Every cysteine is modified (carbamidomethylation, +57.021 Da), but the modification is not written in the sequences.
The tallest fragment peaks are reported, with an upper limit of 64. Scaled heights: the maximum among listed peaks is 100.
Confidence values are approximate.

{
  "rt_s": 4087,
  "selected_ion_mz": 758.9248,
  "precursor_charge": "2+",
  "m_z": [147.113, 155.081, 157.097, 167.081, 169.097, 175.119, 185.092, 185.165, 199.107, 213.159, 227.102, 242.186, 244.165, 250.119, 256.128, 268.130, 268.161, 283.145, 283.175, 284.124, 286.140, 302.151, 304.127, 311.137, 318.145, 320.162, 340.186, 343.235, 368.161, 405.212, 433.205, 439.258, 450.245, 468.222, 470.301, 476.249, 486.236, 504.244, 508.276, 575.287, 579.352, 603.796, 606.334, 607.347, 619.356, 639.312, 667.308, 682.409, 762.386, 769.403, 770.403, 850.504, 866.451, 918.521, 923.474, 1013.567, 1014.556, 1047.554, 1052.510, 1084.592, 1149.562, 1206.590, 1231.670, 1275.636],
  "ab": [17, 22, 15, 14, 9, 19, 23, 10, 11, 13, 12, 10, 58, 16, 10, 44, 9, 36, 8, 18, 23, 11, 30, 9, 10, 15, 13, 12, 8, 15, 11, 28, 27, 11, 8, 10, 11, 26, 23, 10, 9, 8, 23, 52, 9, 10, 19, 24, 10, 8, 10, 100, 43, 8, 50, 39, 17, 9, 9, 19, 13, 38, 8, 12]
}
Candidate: LKDLEEGILALM(ox)R (90%)
Monoisotopic mass: 1515.8331 Da
Intensity explained: 7%
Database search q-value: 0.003
Measured neutral mass: 1515.835 Da
Fragment annotation: 175.119: y1; 340.186: b3-NH3; 1275.636: y11; 242.186: b2; 619.356: y5; 1047.554: y9; 918.521: y8; 470.301: b4
Probable second peptide in the scan: FYGPEGPYGVFAGR (2+, m/z 758.86): 311.137: b2; 368.161: b3; 450.245: y4; 606.334: y6; 769.403: y7; 866.451: y8; 923.474: y9; 1052.510: y10; 1149.562: y11; 1206.590: y12

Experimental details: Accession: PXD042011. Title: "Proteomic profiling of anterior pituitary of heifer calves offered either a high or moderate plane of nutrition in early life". The origin of the sample is Bos taurus. Conditions of this sample: material: anterior pituitary; time: 21 weeks of age. Enzymatic digestion was performed using trypsin. Recorded with HCD fragmentation (instrument: Q Exactive HF).